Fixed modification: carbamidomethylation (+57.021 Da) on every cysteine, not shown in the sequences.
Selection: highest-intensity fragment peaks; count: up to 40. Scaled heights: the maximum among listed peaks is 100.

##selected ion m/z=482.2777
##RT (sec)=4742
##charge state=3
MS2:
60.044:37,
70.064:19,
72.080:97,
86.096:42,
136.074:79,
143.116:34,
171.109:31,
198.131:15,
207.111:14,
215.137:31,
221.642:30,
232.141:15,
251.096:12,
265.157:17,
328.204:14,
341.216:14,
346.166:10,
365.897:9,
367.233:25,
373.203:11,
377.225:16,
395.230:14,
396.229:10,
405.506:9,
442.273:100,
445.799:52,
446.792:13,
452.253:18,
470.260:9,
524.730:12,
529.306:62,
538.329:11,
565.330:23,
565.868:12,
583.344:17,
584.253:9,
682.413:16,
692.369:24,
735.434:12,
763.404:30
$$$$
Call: ELGIGIVAYSPLGR
Estimated confidence: 99%
Modifications: none
Formula: C66H109N17O19
Error: +1.9 ppm
Matched intensity: 70%
Cleavages seen: 7 of 13
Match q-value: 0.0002
Assignments: 60.044 imm(S), 70.064 imm(P), 72.080 imm(V), 86.096 imm(L/I), 136.074 imm(Y), 215.137 a2, 221.642 y4^2, 232.141 y2, 265.157 y5^2, 341.216 int LGIG, 373.203 y7-H2O^2, 395.230 b4-H2O, 442.273 y4, 452.253 b5-H2O, 470.260 b5, 529.306 y5, 565.330 b6-H2O, 583.344 b6, 682.413 b7, 692.369 y6, 735.434 b8-H2O, 763.404 y7

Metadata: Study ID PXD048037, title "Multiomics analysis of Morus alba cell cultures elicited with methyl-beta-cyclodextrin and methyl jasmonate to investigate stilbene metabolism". Taxonomy: Morus alba. Experimental condition: material: suspension culture cells; extract: total protein, phenol extraction, tryptic digest; time: 72 h. Digestion protease: trypsin. Precursors were fragmented using CID; instrument: 6550 iFunnel Q-TOF LC/MS.